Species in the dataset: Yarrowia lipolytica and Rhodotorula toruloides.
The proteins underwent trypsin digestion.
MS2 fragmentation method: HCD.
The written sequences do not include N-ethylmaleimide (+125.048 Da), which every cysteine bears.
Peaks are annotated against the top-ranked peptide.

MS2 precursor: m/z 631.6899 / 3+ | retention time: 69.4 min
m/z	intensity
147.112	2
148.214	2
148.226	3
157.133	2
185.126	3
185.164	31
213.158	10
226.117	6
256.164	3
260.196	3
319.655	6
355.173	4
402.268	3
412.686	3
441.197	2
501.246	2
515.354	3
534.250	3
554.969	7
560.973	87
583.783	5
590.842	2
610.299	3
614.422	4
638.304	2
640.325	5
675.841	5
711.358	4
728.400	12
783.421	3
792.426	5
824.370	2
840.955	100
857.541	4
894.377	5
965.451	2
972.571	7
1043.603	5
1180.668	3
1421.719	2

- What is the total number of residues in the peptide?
  Number of residues: 18.

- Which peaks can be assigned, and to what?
  840.955	y16++
560.973	y16+++
185.164	a2
728.400	y14++
213.158	b2
972.571	y10
226.117	internal-PQ
792.426	y15++
640.325	b12++
1043.603	y11
857.541	y9
614.422	y6
260.196	y2
515.354	y5
1180.668	y12
256.164	internal-LAA
185.126	internal-LA
783.421	y15-H2O++
402.268	y4
147.112	y1
501.246	internal-PQFQ
638.304	internal-PQFQH
590.842	y12++
157.133	internal-LA-CO

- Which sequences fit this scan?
  VIPQFQHAN(+0.98)GSVVLAAIK - 99%